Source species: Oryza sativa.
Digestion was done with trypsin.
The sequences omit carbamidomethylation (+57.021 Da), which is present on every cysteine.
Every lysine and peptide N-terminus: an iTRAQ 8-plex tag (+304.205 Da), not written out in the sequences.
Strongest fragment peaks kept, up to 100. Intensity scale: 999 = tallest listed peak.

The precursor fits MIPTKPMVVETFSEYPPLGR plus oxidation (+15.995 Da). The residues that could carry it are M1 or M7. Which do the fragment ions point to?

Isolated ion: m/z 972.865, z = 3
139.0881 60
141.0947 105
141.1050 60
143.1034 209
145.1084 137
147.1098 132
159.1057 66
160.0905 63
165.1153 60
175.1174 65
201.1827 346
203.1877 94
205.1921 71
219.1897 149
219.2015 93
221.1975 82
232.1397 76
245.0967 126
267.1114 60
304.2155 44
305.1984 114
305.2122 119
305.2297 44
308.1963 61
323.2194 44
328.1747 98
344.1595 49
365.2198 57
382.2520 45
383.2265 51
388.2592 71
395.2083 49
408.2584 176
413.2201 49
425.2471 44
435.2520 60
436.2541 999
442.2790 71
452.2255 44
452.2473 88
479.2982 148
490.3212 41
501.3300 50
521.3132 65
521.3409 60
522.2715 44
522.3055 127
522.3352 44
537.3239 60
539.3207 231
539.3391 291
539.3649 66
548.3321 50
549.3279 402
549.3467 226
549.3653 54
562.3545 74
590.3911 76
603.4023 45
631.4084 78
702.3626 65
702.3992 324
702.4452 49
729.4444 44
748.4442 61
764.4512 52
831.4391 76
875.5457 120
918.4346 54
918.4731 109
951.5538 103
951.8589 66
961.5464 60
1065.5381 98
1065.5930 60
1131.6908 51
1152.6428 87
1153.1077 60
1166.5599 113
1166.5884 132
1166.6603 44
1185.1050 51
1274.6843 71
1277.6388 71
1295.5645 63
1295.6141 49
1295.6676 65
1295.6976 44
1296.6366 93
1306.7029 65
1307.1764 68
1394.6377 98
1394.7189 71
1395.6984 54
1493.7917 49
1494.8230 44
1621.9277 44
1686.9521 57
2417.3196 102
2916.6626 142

site: M7 | peptide: MIPTKPM[Oxidation]VVETFSEYPPLGR. Modification at M7 explains b1 at 436.2541 and b2 at 549.3279; modification at M1 does not.

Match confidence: 98%
Interpreted peaks: [(175.1174, "y1"), (232.1397, "y2"), (305.2122, "intact tag"), (308.1963, "internal-PPL"), (365.2198, "internal-PPLG"), (408.2584, "a1"), (425.2471, "y4-NH3"), (436.2541, "b1"), (442.2790, "y4"), (521.3409, "a2"), (522.3055, "y5-NH3"), (539.3391, "y5"), (549.3279, "b2"), (631.4084, "internal-PTK"), (702.3992, "y6"), (831.4391, "y7"), (918.4731, "y8"), (1065.5381, "y9"), (1166.5884, "y10"), (1277.6388, "y11-H2O"), (1295.6141, "y11"), (1394.7189, "y12"), (1493.7917, "y13")]